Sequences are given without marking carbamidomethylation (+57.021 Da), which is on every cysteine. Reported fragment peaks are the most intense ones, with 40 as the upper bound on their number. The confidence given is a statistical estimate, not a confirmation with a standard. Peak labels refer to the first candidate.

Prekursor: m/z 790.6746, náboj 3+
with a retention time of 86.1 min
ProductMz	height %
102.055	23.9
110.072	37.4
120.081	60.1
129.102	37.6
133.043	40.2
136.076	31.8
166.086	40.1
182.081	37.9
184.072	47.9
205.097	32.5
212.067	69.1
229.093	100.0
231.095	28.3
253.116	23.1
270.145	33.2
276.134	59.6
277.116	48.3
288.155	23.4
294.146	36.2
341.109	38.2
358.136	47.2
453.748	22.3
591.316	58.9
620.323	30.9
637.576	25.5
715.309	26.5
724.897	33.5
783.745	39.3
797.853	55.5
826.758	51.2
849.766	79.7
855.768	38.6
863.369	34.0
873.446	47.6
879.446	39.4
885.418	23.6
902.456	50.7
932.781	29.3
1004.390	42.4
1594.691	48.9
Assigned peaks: y1 166.086; y2 294.146; y5 591.316; y13 1594.691; y13²⁺ 797.853; y14²⁺ 863.369; b2 229.093; b3 358.136; y2-H2O 276.134; y2-NH3 277.116; b2-NH3 212.067; b3-NH3 341.109; int ET 231.095; int TSV-H2O 270.145; int TSV 288.155; immonium E 102.055; immonium H 110.072; immonium F 120.081; immonium C(cam) 133.043
First choice: NNETSVMPCEDDHHLPTVQF - 0.90
PTMs: only the fixed ones
Elemental formula: C99H148N28O36S2
Calculated mass: 2369.0052 Da
Precursor mass error: -1.4 ppm
Share of listed intensity explained: 53%
Neutral mass: 2369.002 Da
Residues the ladder does not order: T4-V6, P8-L15, P16-V18

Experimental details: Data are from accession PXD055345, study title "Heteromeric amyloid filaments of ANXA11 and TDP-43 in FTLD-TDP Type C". Sampled organism(s): Homo sapiens. Sample conditions: material: prefrontal cortex, sarkosyl-insoluble filament extract; clinical group: FTLD-TDP type C; extract: sarkosyl-insoluble, chymotrypsin digest; fraction: 3. The enzyme used for digestion was chymotrypsin. Measured on Q Exactive Plus (HCD).